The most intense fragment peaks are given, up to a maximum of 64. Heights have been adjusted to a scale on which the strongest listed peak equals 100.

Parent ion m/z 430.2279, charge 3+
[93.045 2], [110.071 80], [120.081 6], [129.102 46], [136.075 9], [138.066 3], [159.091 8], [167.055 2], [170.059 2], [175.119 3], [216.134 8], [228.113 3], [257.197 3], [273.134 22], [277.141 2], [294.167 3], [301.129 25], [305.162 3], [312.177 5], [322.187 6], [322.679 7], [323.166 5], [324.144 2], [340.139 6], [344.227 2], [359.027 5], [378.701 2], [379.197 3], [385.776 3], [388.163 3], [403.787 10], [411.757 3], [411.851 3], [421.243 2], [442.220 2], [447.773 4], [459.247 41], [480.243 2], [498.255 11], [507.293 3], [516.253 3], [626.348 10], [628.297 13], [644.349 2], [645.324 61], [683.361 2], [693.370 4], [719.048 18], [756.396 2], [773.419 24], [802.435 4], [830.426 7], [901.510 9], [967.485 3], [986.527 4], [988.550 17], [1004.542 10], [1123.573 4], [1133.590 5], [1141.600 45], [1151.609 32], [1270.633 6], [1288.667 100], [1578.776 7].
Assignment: HYSKKWHRF - 99%
Calculated mass: 1287.6625 Da; Precursor error: -0.5 ppm; Share of listed intensity explained: 72%; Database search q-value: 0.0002; Protein match: Protein phosphatase 1E (PPM1E, Q8WY54); Protein positions: 673-681; Observed mass: 1287.662 Da; Stretches of unproven order: none
Fragment matches: 322.187 = y2 | 459.247 = y3 | 645.324 = y4 | 323.166 = y4++ | 773.419 = y5 | 901.510 = y6 | 988.550 = y7 | 1151.609 = y8 | 301.129 = b2 | 388.163 = b3 | 516.253 = b4 | 644.349 = b5 | 322.679 = b5++ | 830.426 = b6 | 967.485 = b7 | 1123.573 = b8 | 305.162 = y2-NH3 | 442.220 = y3-NH3 | 628.297 = y4-NH3 | 756.396 = y5-NH3 | 378.701 = y5-NH3++ | 1133.590 = y8-H2O | 626.348 = b5-H2O | 273.134 = a2 | 802.435 = a6 | 1288.667 = parent | 216.134 = int(SK) | 257.197 = int(KK) | 294.167 = int(HR) | 324.144 = int(WH) | 344.227 = int(SKK) | 379.197 = int(YSK) | 480.243 = int(WHR) | 507.293 = int(YSKK) | 110.071 = Imm-H | 120.081 = Imm-F | 136.075 = Imm-Y | 159.091 = Imm-W

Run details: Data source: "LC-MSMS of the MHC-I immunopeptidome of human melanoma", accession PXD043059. The sample originates from Homo sapiens. Sample conditions: extract: MHC class I immunoprecipitated peptides. Digestion: none; peptides measured without protease treatment. Acquisition instrument: orbitrap.